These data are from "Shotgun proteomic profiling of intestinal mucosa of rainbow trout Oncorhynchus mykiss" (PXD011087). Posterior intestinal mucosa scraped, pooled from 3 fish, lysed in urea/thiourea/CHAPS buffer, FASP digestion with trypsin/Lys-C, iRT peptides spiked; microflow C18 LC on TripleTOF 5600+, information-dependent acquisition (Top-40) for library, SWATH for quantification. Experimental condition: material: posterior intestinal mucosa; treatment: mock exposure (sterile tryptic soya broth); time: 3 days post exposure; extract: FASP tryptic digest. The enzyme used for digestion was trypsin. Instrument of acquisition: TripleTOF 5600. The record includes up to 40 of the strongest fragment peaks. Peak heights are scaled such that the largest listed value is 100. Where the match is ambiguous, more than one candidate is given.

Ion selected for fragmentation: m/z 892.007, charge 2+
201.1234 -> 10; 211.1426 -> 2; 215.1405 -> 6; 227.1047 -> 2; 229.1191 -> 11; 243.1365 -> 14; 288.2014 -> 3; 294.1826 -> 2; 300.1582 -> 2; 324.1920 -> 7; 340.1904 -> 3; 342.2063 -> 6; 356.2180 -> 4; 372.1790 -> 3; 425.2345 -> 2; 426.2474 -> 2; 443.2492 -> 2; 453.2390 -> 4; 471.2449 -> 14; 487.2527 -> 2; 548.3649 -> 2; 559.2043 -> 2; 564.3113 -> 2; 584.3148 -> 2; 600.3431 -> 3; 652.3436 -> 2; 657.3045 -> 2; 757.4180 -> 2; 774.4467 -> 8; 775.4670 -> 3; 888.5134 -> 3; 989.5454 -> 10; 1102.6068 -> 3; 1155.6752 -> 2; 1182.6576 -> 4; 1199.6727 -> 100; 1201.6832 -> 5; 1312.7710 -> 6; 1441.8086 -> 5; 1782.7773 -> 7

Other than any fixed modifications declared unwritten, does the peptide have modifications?
No modifications to list.

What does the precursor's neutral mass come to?
That works out to 1781.999 Da: (m/z − 1.00728) × 2.

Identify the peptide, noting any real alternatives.
* EVIELPLTNPELFLR	confident, 99%

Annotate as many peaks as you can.
288.20 y2; 548.36 y4; 774.45 y6; 989.55 y8; 1102.61 y9; 1199.67 y10; 600.34 y10^2+; 1312.77 y11; 1441.81 y12; 229.12 b2; 342.21 b3; 471.24 b4; 757.42 y6-NH3; 1182.66 y10-NH3; 324.19 b3-H2O; 453.24 b4-H2O; 201.12 a2; 443.25 a4; 211.14 int(LP); 215.14 int(LT); 227.10 int(PE); 243.14 int(IE); 356.22 int(IEL); 487.25 int(PELF)